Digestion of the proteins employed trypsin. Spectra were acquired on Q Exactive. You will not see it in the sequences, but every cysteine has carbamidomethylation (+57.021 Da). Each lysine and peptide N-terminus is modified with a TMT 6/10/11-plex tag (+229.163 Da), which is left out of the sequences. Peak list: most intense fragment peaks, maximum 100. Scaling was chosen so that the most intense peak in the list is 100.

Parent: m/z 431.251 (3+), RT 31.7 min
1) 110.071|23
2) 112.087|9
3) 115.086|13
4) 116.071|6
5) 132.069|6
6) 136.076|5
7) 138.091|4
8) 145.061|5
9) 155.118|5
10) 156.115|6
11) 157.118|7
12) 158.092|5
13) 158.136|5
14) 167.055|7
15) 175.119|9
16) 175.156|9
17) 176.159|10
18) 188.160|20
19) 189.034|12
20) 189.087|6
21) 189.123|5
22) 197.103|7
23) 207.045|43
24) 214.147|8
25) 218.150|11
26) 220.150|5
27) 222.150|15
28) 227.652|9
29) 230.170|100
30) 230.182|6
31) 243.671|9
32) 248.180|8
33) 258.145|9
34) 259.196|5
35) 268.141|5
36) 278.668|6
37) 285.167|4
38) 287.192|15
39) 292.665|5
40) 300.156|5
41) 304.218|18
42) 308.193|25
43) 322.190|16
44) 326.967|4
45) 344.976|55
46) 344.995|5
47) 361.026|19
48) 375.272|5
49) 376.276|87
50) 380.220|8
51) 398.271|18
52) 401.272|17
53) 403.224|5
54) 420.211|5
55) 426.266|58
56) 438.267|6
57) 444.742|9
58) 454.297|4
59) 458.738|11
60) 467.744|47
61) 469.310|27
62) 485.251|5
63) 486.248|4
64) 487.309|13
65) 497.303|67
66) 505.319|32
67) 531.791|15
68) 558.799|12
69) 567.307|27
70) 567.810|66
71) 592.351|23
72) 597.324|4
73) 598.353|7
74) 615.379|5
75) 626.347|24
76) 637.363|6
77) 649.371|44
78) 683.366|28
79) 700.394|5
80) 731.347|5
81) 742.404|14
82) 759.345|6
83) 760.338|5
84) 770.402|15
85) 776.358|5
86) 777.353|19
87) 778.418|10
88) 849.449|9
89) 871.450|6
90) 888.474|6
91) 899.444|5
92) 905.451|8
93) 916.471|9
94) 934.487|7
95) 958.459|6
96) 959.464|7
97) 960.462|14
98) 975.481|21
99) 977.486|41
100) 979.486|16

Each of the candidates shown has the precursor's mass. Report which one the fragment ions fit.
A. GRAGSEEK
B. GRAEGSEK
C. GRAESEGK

Candidate B. b and y ion matches: 8 for A, 12 for B and 9 for C.

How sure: very strong, 99%
Annotated peaks:
112.087 imm R-NH3
222.150 b2²⁺
230.170 whole tag
259.196 a1
287.192 b1
322.190 b4²⁺
376.276 y1
426.266 b2-NH3
458.738 b7²⁺
487.309 y2-H2O
497.303 b3-NH3
505.319 y2
592.351 y3
626.347 b4-NH3
649.371 y4
683.366 b5-NH3
700.394 b5
770.402 b6-NH3
778.418 y5
849.449 y6
888.474 a7
899.444 b7-NH3
916.471 b7